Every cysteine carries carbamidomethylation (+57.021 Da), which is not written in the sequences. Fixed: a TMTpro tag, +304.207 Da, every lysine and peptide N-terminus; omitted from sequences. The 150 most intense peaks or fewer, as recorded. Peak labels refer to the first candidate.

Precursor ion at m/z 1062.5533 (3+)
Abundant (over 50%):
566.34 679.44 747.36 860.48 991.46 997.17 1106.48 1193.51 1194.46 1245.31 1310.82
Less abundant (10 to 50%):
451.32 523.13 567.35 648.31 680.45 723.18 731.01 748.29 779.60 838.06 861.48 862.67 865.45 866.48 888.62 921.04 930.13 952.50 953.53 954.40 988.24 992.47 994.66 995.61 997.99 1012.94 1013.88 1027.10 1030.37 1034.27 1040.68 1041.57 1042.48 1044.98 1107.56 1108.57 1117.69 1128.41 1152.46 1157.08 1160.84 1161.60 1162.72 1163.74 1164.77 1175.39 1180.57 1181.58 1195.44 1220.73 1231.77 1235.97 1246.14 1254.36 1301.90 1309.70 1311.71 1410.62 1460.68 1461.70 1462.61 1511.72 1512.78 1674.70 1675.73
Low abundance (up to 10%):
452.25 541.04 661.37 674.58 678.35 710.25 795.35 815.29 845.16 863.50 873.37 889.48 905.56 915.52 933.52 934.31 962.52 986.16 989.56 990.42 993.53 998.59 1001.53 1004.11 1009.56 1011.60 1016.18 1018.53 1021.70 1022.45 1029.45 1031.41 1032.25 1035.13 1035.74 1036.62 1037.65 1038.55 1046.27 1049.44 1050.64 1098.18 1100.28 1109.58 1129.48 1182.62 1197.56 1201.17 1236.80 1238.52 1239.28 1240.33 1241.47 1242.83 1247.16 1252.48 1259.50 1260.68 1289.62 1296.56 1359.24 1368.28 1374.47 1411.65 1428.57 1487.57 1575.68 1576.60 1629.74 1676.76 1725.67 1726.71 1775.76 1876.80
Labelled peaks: 451.32 [y1]; 566.34 [y2]; 679.44 [y3]; 865.45 [y4]; 952.50 [y5]; 1180.57 [y7]; 1309.70 [y8]; 1410.62 [y9]; 1511.72 [y10]; 997.17 [y15++]; 1040.68 [y16++]; 1098.18 [y17++]; 1163.74 [y18++]; 648.31 [b3]; 747.36 [b4]; 860.48 [b5]; 991.46 [b6]; 1106.48 [b7]; 1193.51 [b8]; 1460.68 [b11]; 731.01 [b11++]; 1575.68 [b12]; 1674.70 [b13]; 838.06 [b13++]; 1775.76 [b14]; 888.62 [b14++]; 1876.80 [b15]; 1117.69 [b18++]; 1160.84 [b19++]; 1254.36 [b20++]; 1310.82 [b21++]; 1368.28 [b22++]; 661.37 [y3-H2O]; 1049.44 [y6-H2O]; 930.13 [b15-H2O++]; 994.66 [b16-H2O++]; 1245.31 [b20-H2O++]; 1359.24 [b22-H2O++]; 452.25 [y1 isotope]; 567.35 [y2 isotope]; 680.45 [y3 isotope]; 748.29 [b4 isotope]; 861.48 [b5 isotope]; 866.48 [y4 isotope]; 953.53 [y5 isotope]; 992.47 [b6 isotope]; 1107.56 [b7 isotope]; 1181.58 [y7 isotope]; 1194.46 [b8 isotope]; 1411.65 [y9 isotope]; 1461.70 [b11 isotope]; 1512.78 [y10 isotope]; 1576.60 [b12 isotope]; 1675.73 [b13 isotope]
Candidate peptides:
1. DDLVLMDSPGIDVTTELDSWIDK: secure
PTMs: only the fixed ones; Molecular formula: C128[13C]14H227N27[15N]4O48S; Calculated mass: 3184.6347 Da; Mass error: +1.1 ppm; Matched intensity: 62%; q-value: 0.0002; Protein: Mitofusin-2 (MFN2, O95140); Location: 193-215; Taxon: Homo sapiens; Residues the ladder does not order: D1-L3, P9-I11, L17-D18

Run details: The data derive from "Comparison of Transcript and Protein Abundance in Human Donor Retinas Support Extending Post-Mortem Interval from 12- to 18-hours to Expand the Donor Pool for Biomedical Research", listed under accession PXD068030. Sample source (organism): Homo sapiens. The digesting enzyme was trypsin. Fragmentation: CID; instrument: Orbitrap Eclipse. Fragment masses are of low resolution, good to about 0.5 m/z.